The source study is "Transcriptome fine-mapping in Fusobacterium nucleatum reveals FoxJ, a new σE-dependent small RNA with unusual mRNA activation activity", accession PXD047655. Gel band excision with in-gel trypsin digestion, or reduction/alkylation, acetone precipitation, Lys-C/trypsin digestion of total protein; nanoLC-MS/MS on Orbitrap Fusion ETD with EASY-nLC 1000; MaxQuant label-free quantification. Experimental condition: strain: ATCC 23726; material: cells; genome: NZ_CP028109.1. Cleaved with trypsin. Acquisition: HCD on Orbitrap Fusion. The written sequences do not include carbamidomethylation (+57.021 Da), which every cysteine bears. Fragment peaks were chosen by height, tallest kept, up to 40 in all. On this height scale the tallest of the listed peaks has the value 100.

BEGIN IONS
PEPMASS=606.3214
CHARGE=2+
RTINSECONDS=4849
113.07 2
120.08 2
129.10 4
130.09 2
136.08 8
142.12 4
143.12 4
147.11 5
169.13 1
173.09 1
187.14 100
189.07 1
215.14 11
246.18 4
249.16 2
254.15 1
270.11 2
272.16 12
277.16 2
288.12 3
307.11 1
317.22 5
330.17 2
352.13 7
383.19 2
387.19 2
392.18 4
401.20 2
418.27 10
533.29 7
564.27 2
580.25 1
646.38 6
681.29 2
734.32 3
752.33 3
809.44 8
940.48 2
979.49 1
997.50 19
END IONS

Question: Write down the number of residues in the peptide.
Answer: It has 11 residues.

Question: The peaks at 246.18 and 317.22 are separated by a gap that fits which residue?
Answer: The step is 71.04; alanine (A) has residue mass 71.04 and matches it.

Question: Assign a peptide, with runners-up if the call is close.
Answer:
#1 TIGMYLDTAVK [99%]

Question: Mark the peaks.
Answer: {"147.11": "y1", "246.18": "y2", "317.22": "y3", "418.27": "y4", "533.29": "y5", "646.38": "y6", "809.44": "y7", "940.48": "y8", "997.50": "y9", "215.14": "b2", "272.16": "b3", "129.10": "y1-H2O", "130.09": "y1-NH3", "979.49": "y9-H2O", "254.15": "b3-H2O", "187.14": "a2", "173.09": "int TA", "189.07": "int GM", "249.16": "int YL-CO", "270.11": "int DTA-H2O", "277.16": "int YL", "288.12": "int DTA", "330.17": "int LDT", "352.13": "int GMY", "387.19": "int DTAV", "392.18": "int YLD", "401.20": "int LDTA", "136.08": "imm(Y)"}